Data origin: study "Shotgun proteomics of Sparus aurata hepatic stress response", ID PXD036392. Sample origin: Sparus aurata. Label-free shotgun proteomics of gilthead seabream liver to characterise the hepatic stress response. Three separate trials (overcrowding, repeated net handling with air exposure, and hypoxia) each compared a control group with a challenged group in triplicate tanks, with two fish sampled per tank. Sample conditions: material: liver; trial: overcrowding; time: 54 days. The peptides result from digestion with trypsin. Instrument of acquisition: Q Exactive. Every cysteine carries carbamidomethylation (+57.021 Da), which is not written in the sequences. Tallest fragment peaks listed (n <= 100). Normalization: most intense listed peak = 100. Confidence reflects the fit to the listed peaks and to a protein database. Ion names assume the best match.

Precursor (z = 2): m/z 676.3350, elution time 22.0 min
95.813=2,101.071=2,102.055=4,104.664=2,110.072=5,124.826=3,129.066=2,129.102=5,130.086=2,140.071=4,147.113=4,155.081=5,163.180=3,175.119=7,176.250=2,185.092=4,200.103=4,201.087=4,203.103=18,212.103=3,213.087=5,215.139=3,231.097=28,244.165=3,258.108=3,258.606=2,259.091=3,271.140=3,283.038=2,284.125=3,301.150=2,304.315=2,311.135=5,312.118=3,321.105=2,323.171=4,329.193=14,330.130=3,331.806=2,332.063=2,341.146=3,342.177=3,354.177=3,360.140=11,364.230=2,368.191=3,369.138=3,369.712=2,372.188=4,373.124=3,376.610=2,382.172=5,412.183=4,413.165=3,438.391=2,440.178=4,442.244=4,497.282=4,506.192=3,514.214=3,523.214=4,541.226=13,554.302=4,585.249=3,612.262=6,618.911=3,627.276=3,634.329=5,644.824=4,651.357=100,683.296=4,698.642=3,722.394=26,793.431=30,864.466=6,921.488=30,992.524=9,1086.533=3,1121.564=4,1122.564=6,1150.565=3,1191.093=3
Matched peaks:
- y1, 175.119
- y3, 329.193
- y5, 497.282
- y6, 554.302
- y7, 651.357
- y8, 722.394
- y9, 793.431
- y10, 864.466
- y11, 921.488
- y12, 992.524
- y13, 1121.564
- b2, 231.097
- b3, 360.140
- y7-NH3, 634.329
- b2-H2O, 213.087
- b4-H2O, 413.165
- b6-H2O, 541.226
- b7-H2O, 612.262
- b8-H2O, 683.296
- a2, 203.103
- AG-CO internal, 101.071
- AG internal, 129.066
- PG internal, 155.081
- AGA internal, 200.103
- EA internal, 201.087
- EAG internal, 258.108
- EE internal, 259.091
- AGAA internal, 271.140
- EEA-H2O internal, 312.118
- APGP internal, 323.171
- EEA internal, 330.130
- immonium E, 102.055
- y13 isotope, 1122.564
Likeliest peptide: TEEAGAAAPGPAPGR (confidence 0.99)
Precursor error: +2.0 ppm | Share of listed intensity explained: 71% | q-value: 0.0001 | Protein: OCIA domain containing 2 (OCIAD2, A0A671YB54) | Protein positions: 14-28 | Taxon: Sparus aurata | Order not fixed by the main ion series: T1-E2, P11-A12, P13-G14